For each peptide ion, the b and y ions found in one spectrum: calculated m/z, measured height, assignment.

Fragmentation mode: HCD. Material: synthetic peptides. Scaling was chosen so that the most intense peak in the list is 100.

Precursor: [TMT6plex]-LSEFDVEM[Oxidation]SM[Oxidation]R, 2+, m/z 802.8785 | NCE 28
175.119; 14 = y1+,
343.254; 57 = b1+,
430.286; 14 = b2+,
559.329; 29 = b3+,
784.333; 43 = y6+,
821.424; 100 = b5+,
920.493; 14 = b6+,
1049.535; 29 = b7+

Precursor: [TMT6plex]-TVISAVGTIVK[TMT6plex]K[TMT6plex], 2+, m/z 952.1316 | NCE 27
331.218; 27 = b1+,
376.276; 42 = y1+,
430.286; 51 = b2+,
543.370; 72 = b3+,
552.381; 19 = y6++,
630.402; 28 = b4+,
701.440; 51 = b5+,
733.534; 46 = y2+,
764.497; 55 = b11++,
800.508; 100 = b6+,
832.602; 45 = y3+,
857.529; 19 = b7+,
945.686; 31 = y4+,
958.577; 31 = b8+,
1046.734; 19 = y5+,
1071.661; 23 = b9+,
1103.755; 84 = y6+,
1170.729; 21 = b10+,
1202.824; 41 = y7+,
1273.861; 24 = y8+,
1360.893; 48 = y9+,
1527.987; 20 = b11+

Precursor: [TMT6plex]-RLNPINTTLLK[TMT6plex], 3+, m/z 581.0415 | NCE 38
193.639; 5 = b1++,
250.181; 1 = b2++,
301.726; 1 = y3++,
307.203; 27 = b3++,
355.729; 64 = b4++,
376.276; 83 = y1+,
386.271; 6 = b1+,
412.271; 45 = b5++,
469.293; 60 = b6++,
489.360; 100 = y2+,
499.355; 3 = b2+,
519.817; 27 = b7++,
570.340; 40 = b8++,
602.444; 54 = y3+,
613.398; 16 = b3+,
626.882; 15 = b9++,
683.424; 5 = b10++,
703.492; 28 = y4+,
710.451; 3 = b4+,
804.539; 16 = y5+,
823.535; 6 = b5+,
918.582; 24 = y6+,
937.578; 7 = b6+,
1038.626; 2 = b7+,
1128.719; 2 = y8+,
1139.673; 3 = b8+,
1252.757; 2 = b9+,
1365.842; 2 = b10+

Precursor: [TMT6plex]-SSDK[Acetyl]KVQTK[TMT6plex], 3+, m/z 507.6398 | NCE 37
239.165; 2 = y2++,
376.276; 49 = y1+,
409.234; 30 = b5++,
458.769; 7 = b6++,
477.323; 100 = y2+,
605.382; 69 = y3+,
704.450; 31 = y4+,
817.462; 22 = b5+,
916.530; 5 = b6+

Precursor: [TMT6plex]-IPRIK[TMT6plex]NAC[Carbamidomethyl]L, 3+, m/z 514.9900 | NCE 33
132.102; 16 = y1+,
292.133; 43 = y2+,
298.708; 21 = b3++,
343.254; 69 = b1+,
363.170; 4 = y3+,
600.858; 100 = y8++,
626.419; 6 = b7++,
834.471; 6 = y5+

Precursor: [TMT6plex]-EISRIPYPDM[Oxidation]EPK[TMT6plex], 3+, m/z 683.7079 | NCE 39
237.168; 3 = y2++,
358.219; 32 = b4++,
359.213; 19 = b1+,
376.276; 19 = y1+,
414.761; 3 = b5++,
463.287; 7 = b6++,
472.297; 14 = b2+,
473.328; 100 = y2+,
481.247; 3 = y6++,
544.819; 12 = b7++,
559.329; 5 = b3+,
593.345; 3 = b8++,
602.371; 14 = y3+,
650.859; 69 = b9++,
715.430; 7 = b4+,
749.406; 5 = y4+,
828.514; 2 = b5+,
864.433; 2 = y5+,
961.486; 3 = y6+,
1088.630; 2 = b7+,
1300.710; 3 = b9+

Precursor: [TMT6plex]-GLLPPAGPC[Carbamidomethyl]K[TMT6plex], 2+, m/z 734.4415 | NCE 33
287.192; 12 = b1+,
376.276; 7 = y1+,
400.276; 70 = b2+,
429.739; 7 = y6++,
478.265; 50 = y7++,
513.360; 100 = b3+,
536.306; 1 = y2+,
610.413; 4 = b4+,
633.359; 10 = y3+,
690.381; 14 = y4+,
761.418; 7 = y5+,
778.502; 3 = b6+,
835.524; 2 = b7+,
858.471; 16 = y6+,
955.523; 55 = y7+,
1068.607; 4 = y8+

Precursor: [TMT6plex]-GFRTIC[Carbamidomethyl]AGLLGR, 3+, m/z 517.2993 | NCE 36
175.119; 100 = y1+,
232.140; 27 = y2+,
287.192; 10 = b1+,
295.684; 37 = b3++,
345.224; 30 = y3+,
402.750; 7 = b5++,
434.260; 21 = b2+,
458.309; 18 = y4+,
482.765; 9 = b6++,
515.330; 90 = y5+,
546.795; 59 = b8++,
586.367; 86 = y6+,
603.337; 49 = b9++,
632.353; 7 = y11++,
688.390; 40 = b11++,
746.398; 95 = y7+,
859.482; 25 = y8+,
960.530; 20 = y9+,
1092.582; 13 = b8+

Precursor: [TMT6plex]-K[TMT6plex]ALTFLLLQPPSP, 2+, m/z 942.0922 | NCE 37
116.071; 6 = y1+,
203.103; 9 = y2+,
300.155; 32 = y3+,
397.208; 100 = y4+,
566.878; 58 = b6++,
587.428; 10 = b1+,
623.420; 47 = b7++,
658.465; 8 = b2+,
679.962; 12 = b8++,
743.992; 5 = b9++,
771.549; 9 = b3+,
872.597; 10 = b4+,
1019.665; 14 = b5+,
1132.749; 26 = b6+,
1245.833; 24 = b7+,
1358.918; 13 = b8+,
1486.976; 8 = b9+

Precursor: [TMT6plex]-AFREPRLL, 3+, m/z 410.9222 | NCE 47
132.102; 12 = y1+,
245.186; 5 = y2+,
301.207; 100 = b1+,
302.692; 46 = b3++,
367.213; 13 = b4++,
401.287; 7 = y3+,
415.740; 8 = b5++,
448.276; 32 = b2+,
498.340; 41 = y4+,
604.377; 1 = b3+,
627.382; 3 = y5+,
830.472; 2 = b5+

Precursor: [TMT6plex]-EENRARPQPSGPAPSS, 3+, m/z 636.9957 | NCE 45
106.050; 8 = y1+,
193.082; 35 = y2+,
290.135; 100 = y3+,
359.213; 27 = b1+,
361.172; 2 = y4+,
379.703; 9 = b4++,
488.255; 37 = b2+,
493.272; 9 = b6++,
541.799; 13 = b7++,
576.294; 3 = y12++,
602.298; 12 = b3+,
605.828; 11 = b8++,
654.354; 5 = b9++,
697.871; 15 = b10++,
711.366; 9 = y14++,
726.381; 35 = b11++,
758.399; 10 = b4+,
774.908; 35 = b12++,
810.426; 12 = b13++,
829.437; 3 = b5+,
1421.724; 3 = y14+

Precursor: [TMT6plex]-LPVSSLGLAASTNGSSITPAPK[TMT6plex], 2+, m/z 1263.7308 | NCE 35
343.254; 46 = b1+,
376.276; 23 = y1+,
473.328; 100 = y2+,
539.375; 8 = b3+,
544.366; 7 = y3+,
626.407; 9 = b4+,
641.418; 67 = y4+,
713.440; 11 = b5+,
742.466; 25 = y5+,
826.524; 13 = b6+,
855.550; 5 = y6+,
883.545; 15 = b7+,
942.582; 6 = y7+,
996.629; 18 = b8+,
1029.614; 3 = y8+,
1067.666; 21 = b9+,
1086.636; 6 = y9+,
1138.703; 15 = b10+,
1200.679; 7 = y10+,
1225.735; 5 = b11+,
1301.726; 3 = y11+,
1388.758; 7 = y12+,
1440.826; 3 = b13+,
1459.795; 7 = y13+,
1530.833; 6 = y14+,
1584.879; 3 = b15+,
1671.911; 4 = b16+,
1700.938; 5 = y16+,
1784.996; 4 = b17+,
1886.043; 6 = b18+

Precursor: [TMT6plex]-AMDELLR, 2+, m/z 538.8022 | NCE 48
175.119; 100 = y1+,
288.203; 8 = y2+,
301.207; 27 = b1+,
401.287; 16 = y3+,
432.248; 14 = b2+,
530.330; 28 = y4+,
547.275; 81 = b3+,
645.357; 3 = y5+,
676.317; 52 = b4+,
776.397; 3 = y6+,
789.401; 4 = b5+